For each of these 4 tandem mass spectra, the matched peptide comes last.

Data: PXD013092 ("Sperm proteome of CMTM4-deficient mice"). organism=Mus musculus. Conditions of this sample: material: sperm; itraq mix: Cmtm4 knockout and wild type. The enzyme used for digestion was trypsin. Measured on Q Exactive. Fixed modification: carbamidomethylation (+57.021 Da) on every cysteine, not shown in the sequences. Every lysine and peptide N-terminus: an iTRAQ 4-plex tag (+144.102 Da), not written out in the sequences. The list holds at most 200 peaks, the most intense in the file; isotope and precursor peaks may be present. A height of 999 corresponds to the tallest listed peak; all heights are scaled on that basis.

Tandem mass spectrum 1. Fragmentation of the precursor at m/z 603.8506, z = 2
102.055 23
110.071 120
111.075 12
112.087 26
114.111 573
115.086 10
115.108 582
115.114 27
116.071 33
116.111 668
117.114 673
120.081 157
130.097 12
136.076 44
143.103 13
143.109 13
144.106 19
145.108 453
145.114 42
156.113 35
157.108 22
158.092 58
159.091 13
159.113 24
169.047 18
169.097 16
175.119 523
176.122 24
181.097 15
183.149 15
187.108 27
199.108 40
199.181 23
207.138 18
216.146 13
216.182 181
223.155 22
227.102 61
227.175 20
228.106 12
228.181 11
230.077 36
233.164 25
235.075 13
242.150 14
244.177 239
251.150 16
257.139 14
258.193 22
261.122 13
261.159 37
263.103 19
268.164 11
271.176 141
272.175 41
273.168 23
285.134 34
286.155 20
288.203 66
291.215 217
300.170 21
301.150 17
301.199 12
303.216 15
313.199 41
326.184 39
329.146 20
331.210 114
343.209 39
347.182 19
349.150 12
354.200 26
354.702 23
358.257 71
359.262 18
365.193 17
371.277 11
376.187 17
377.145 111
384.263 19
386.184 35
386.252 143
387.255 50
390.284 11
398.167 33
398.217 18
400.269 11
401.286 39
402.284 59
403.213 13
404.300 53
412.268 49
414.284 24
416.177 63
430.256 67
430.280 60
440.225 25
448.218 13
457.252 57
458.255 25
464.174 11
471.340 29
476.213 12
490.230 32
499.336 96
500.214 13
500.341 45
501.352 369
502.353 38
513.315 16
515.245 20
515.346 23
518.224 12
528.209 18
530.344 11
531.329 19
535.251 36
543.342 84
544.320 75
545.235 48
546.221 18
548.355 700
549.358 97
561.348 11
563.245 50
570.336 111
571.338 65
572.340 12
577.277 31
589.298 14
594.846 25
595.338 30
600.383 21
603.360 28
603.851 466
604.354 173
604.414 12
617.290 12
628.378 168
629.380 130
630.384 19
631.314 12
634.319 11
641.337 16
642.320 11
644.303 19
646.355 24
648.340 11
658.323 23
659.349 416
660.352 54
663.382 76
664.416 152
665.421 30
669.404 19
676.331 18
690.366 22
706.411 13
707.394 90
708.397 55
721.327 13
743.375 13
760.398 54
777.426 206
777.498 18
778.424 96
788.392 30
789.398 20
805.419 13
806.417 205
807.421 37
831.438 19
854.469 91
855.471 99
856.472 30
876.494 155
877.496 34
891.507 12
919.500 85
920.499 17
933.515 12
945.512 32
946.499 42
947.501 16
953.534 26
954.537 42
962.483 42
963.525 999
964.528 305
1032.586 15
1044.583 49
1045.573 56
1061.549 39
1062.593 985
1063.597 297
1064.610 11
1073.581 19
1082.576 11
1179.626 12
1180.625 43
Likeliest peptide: VSVNDFIIR (almost certain, 99%)
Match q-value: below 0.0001; Protein match: Pyruvate dehydrogenase protein X component, mitochondrial (Pdhx, Q8BKZ9); Location: 326-334; Residues whose order the peaks leave open: none
Fragment annotation: y1 175.119, y2 288.203, y3 401.286, y4 548.355, y5 663.382, y6 777.426, y7 876.494, y8 963.525, b1 244.177, b2 331.210, b3 430.280, b4 544.320, b5 659.349, b6 806.417, b7 919.500, b8 1032.586, y1-H2O 157.108, y1-NH3 158.092, y2-NH3 271.176, y3-NH3 384.263, y4-H2O 530.344, y4-NH3 531.329, y5-NH3 646.355, y6-NH3 760.398, y8-H2O 945.512, y8-NH3 946.499, b2-H2O 313.199, b3-H2O 412.268, b5-H2O 641.337, b5-NH3 642.320, a1 216.182, a2 303.216, a3 402.284, a6 778.424, a7 891.507, parent-H2O++ 594.846, parent-NH3++ 595.338, parent++ 603.851, internal-SV-CO 159.113, internal-SV-H2O 169.097, internal-SV 187.108, internal-II-CO 199.181, internal-II 227.175, internal-ND 230.077, internal-FI-CO 233.164, internal-FI 261.159, internal-DF 263.103, internal-SVN 301.150, internal-VND 329.146, internal-DFI 376.187, internal-NDF 377.145, internal-SVND 416.177, internal-VNDF 476.213, internal-NDFI 490.230, Imm-R-NH3 112.087, Imm-F 120.081, intact tag 145.108, reporter 114.111, reporter 115.108, reporter 115.114, reporter 116.111, reporter 117.114, y1 isotope 176.122, y4 isotope 549.358, parent++ isotope 604.354, b5 isotope 660.352, b6 isotope 807.421, y7 isotope 877.496, b7 isotope 920.499, y8-NH3 isotope 947.501, y8 isotope 964.528

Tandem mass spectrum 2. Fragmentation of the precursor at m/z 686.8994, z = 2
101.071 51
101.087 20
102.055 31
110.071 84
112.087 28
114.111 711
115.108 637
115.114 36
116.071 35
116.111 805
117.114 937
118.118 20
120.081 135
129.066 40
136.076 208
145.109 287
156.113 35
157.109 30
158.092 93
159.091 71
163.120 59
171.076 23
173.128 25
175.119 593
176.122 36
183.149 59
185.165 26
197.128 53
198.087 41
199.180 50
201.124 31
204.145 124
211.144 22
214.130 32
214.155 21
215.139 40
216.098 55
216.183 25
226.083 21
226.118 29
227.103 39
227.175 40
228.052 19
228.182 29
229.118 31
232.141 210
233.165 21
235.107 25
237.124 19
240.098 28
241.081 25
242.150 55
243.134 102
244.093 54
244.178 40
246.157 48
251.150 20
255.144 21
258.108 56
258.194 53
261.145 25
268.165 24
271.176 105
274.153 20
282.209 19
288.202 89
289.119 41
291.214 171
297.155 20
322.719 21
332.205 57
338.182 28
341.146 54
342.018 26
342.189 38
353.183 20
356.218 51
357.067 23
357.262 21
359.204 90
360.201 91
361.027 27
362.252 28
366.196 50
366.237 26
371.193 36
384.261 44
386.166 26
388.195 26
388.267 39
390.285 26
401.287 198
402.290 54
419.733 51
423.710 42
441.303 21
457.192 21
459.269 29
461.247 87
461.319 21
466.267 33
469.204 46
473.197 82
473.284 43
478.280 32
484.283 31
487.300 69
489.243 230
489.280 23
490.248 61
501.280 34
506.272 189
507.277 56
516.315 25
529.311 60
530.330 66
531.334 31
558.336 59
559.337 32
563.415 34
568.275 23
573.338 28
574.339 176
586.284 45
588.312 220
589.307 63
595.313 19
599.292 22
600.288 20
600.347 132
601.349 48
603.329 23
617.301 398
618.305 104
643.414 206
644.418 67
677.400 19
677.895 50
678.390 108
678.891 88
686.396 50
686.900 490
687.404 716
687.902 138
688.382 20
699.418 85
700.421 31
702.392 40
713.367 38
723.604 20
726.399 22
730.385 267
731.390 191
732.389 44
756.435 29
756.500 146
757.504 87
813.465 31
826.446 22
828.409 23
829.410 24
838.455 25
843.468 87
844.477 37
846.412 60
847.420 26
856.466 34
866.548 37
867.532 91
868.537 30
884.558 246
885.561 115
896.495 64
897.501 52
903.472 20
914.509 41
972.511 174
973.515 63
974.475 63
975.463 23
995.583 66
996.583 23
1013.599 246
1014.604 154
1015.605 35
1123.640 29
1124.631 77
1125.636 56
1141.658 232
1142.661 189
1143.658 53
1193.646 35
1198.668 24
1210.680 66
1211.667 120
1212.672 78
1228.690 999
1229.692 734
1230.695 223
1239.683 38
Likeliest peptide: SQEQILEILR (almost certain, 99%)
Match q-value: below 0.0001; Protein match: Nucleoprotein TPR (Tpr, F6ZDS4); Location: 1266-1275; Residues whose order the peaks leave open: none
Fragment annotation: y1 175.119, y2 288.202, y3 401.287, y4 530.330, y5 643.414, y6 756.500, y7 884.558, y8 1013.599, y9 1141.658, b1 232.141, b2 360.201, b3 489.243, b4 617.301, b5 730.385, b6 843.468, b7 972.511, y1-H2O 157.109, y1-NH3 158.092, y2-NH3 271.176, y3-NH3 384.261, y7-H2O 866.548, y7-NH3 867.532, y8-H2O 995.583, y9-H2O 1123.640, y9-NH3 1124.631, b2-H2O 342.189, b4-H2O 599.292, b6-NH3 826.446, a1 204.145, a2 332.205, a3 461.247, a4 589.307, a5 702.392, parent-H2O++ 677.895, parent-NH3++ 678.390, parent++ 686.900, internal-IL-CO 199.180, internal-QI-CO 214.155, internal-LE-CO 215.139, internal-IL 227.175, internal-QE-H2O 240.098, internal-QI 242.150, internal-LE 243.134, internal-QE 258.108, internal-EQI-H2O 353.183, internal-ILE 356.218, internal-EQI 371.193, internal-QEQ 386.166, Imm-Q 101.071, Imm-E 102.055, Imm-R-NH3 112.087, intact tag 145.109, reporter 114.111, reporter 115.108, reporter 115.114, reporter 116.111, reporter 117.114, reporter isotope 118.118, y1 isotope 176.122, y3 isotope 402.290, b3 isotope 490.248, y4 isotope 531.334, b4 isotope 618.305, y5 isotope 644.418, parent-NH3++ isotope 678.891, parent++ isotope 687.404, parent++ 2nd isotope 687.902, b5 isotope 731.390, b5 2nd isotope 732.389, y6 isotope 757.504, b6 isotope 844.477, y7-NH3 isotope 868.537, y7 isotope 885.561, b7 isotope 973.515, y8-H2O isotope 996.583, y8 isotope 1014.604, y8 2nd isotope 1015.605, y9-NH3 isotope 1125.636, y9 isotope 1142.661, y9 2nd isotope 1143.658

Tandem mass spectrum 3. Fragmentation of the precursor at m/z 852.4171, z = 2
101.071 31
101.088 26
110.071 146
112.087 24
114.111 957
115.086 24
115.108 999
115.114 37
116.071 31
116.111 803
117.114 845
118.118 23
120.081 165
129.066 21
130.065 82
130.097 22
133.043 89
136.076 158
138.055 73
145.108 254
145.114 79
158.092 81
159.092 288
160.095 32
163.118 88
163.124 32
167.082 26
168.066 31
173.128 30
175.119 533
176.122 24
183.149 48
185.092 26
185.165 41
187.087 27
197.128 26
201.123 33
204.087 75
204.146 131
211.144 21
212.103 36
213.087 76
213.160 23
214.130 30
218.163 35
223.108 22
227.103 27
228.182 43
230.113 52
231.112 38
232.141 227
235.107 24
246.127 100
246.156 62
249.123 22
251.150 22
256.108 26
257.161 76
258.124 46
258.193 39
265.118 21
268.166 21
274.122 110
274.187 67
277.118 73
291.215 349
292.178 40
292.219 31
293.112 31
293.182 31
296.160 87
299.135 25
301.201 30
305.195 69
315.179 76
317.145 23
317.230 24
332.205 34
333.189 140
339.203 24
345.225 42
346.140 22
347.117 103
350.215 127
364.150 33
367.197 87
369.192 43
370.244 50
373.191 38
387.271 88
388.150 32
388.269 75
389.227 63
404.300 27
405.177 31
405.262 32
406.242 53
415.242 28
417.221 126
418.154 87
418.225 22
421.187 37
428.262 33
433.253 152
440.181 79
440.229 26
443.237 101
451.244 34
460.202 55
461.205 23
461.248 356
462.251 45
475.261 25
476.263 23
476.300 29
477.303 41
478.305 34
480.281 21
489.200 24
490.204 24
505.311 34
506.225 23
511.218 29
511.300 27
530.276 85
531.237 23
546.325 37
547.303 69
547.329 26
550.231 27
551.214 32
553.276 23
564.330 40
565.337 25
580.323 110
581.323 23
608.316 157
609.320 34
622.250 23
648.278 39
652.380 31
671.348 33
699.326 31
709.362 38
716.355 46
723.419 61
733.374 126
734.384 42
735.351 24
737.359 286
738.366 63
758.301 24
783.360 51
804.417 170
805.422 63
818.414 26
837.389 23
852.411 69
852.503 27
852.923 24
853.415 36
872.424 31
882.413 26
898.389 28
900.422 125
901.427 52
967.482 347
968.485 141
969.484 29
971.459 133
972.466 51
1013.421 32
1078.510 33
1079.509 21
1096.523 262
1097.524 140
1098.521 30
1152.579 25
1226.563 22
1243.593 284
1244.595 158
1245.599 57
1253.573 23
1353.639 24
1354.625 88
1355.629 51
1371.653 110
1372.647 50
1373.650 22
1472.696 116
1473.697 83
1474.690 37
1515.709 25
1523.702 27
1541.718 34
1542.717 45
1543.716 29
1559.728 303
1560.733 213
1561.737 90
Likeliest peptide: STQFEYAWCLVR (almost certain, 99%)
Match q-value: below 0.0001; Protein match: Mitochondrial fission 1 protein (Fis1, Q9CQ92); Location: 33-44; Residues whose order the peaks leave open: none
Fragment annotation: y1 175.119, y2 274.187, y3 387.271, y4 547.303, y5 733.374, y6 804.417, y7 967.482, y8 1096.523, y9 1243.593, y10 1371.653, y11 1472.696, b1 232.141, b2 333.189, b3 461.248, b4 608.316, b5 737.359, b6 900.422, b7 971.459, y1-NH3 158.092, y2-NH3 257.161, y3-NH3 370.244, y4-NH3 530.276, y5-NH3 716.355, y8-H2O 1078.510, y9-NH3 1226.563, y10-H2O 1353.639, y10-NH3 1354.625, b2-H2O 315.179, b3-H2O 443.237, b6-H2O 882.413, a1 204.146, a2 305.195, a3 433.253, a4 580.323, a5 709.362, a6 872.424, internal-LV-CO 185.165, internal-TQ-H2O 212.103, internal-LV 213.160, internal-TQ 230.113, internal-YA 235.107, internal-CL-CO 246.127, internal-FE-CO 249.123, internal-AW 258.124, internal-EY-CO 265.118, internal-CL 274.122, internal-FE 277.118, internal-EY 293.112, internal-EYA-H2O 346.140, internal-WC 347.117, internal-EYA 364.150, internal-CLV 373.191, internal-QFE 405.177, internal-AWC 418.154, internal-YAW 421.187, internal-FEY 440.181, internal-WCL 460.202, internal-TQFE 506.225, internal-FEYA 511.218, internal-AWCL 531.237, internal-EYAW 550.231, Imm-Q 101.071, Imm-R-NH3 112.087, Imm-F 120.081, Imm-C(cam) 133.043, Imm-Y 136.076, Imm-W 159.092, intact tag 145.108, reporter 114.111, reporter 115.108, reporter 115.114, reporter 116.111, reporter 117.114, reporter isotope 118.118, Imm-W isotope 160.095, y1 isotope 176.122, internal-WCL isotope 461.205, b3 isotope 462.251, a4 isotope 581.323, b4 isotope 609.320, y5 isotope 734.384, b5 isotope 738.366, y6 isotope 805.422, b6 isotope 901.427, y7 isotope 968.485, y7 2nd isotope 969.484, b7 isotope 972.466, y8-H2O isotope 1079.509, y8 isotope 1097.524, y8 2nd isotope 1098.521, y9 isotope 1244.595, y9 2nd isotope 1245.599, y10-NH3 isotope 1355.629, y10 isotope 1372.647, y10 2nd isotope 1373.650, y11 isotope 1473.697, y11 2nd isotope 1474.690

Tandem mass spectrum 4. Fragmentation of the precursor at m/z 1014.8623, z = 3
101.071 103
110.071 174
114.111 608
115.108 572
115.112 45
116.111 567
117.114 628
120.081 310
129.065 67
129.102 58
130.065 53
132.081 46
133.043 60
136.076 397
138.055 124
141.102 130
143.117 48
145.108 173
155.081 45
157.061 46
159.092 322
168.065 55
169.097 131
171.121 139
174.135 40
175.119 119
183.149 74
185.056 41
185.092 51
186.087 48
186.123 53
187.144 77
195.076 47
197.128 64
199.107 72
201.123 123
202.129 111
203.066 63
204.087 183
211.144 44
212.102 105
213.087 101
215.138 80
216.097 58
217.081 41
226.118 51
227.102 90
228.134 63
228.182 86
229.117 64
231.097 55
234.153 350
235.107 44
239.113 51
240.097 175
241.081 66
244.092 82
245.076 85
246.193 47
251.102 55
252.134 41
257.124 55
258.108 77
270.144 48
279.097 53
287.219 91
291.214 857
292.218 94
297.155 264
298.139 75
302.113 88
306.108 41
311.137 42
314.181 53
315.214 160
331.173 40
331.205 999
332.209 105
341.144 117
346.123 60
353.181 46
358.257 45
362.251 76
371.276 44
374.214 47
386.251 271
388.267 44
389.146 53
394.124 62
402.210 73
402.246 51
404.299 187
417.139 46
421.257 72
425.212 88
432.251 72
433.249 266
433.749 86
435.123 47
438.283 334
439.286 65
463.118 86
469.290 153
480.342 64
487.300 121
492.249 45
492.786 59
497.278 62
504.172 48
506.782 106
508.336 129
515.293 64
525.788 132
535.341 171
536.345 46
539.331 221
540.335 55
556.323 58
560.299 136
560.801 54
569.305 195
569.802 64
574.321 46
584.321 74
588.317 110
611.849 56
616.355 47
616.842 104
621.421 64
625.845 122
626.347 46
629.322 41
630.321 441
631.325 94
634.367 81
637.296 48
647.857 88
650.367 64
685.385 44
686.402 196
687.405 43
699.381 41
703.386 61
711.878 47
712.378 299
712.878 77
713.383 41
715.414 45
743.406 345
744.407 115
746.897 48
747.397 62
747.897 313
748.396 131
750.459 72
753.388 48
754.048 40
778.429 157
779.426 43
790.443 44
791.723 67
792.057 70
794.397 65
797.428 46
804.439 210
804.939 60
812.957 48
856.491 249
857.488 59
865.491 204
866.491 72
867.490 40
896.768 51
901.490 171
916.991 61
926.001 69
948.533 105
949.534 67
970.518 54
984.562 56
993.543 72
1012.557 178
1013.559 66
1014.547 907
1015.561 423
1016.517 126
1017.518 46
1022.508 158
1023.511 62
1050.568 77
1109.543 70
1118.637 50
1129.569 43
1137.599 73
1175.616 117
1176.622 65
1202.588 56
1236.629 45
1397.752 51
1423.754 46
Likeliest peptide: LLHLEDFYITEDYQGIGIGADMLK (almost certain, 99%)
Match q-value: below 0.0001; Protein match: Spermidine/spermine N(1)-acetyltransferase-like protein 1 (Satl1, Q9D5N8); Location: 661-684; Residues whose order the peaks leave open: L1-L2, I9-Q14, G15-I16, G17-I18, G19-A20
Fragment annotation: y1 291.214, y2 404.299, y3 535.341, y4 650.367, y6 778.429, y8 948.533, y10 1118.637, b2 371.276, b3 508.336, b4 621.421, b5 750.459, b6 865.491, b6++ 433.249, b7 1012.557, b7++ 506.782, b8 1175.616, b8++ 588.317, y5-H2O 703.386, y20-H2O++ 1202.588, a3 480.342, a7 984.562, internal-GIG 228.134, internal-GAD 244.092, internal-TED 346.123, Imm-Q 101.071, Imm-H 110.071, Imm-F 120.081, Imm-Y 136.076, intact tag 145.108, reporter 114.111, reporter 115.108, reporter 115.112, reporter 116.111, reporter 117.114, y1 isotope 292.218, b6++ isotope 433.749, y3 isotope 536.345, y6 isotope 779.426, b6 isotope 866.491, b6 2nd isotope 867.490, y8 isotope 949.534, b7 isotope 1013.559, b8 isotope 1176.622